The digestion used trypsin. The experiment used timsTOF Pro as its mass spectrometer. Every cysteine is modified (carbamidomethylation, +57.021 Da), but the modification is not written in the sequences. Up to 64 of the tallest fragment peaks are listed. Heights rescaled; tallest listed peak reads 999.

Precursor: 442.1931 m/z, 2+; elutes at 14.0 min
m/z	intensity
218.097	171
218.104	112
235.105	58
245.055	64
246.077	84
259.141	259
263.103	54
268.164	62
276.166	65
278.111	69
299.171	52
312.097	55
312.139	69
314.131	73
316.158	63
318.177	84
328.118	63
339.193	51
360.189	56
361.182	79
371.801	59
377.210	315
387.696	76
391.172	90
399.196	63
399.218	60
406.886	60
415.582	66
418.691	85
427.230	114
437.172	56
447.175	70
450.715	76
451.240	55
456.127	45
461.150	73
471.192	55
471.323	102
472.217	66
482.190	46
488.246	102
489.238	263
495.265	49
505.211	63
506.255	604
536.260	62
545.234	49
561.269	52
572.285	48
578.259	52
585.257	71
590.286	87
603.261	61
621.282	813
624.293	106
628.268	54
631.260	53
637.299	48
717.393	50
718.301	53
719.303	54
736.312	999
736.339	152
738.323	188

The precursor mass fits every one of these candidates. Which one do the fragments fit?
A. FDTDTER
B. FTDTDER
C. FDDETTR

The answer is C.

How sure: almost certain
Matched peaks: 276.166: y2, 377.210: y3, 506.255: y4, 621.282: y5, 736.312: y6, 263.103: b2, 259.141: y2-NH3, 360.189: y3-NH3, 488.246: y4-H2O, 718.301: y6-H2O, 235.105: a2, 461.150: internal-DDET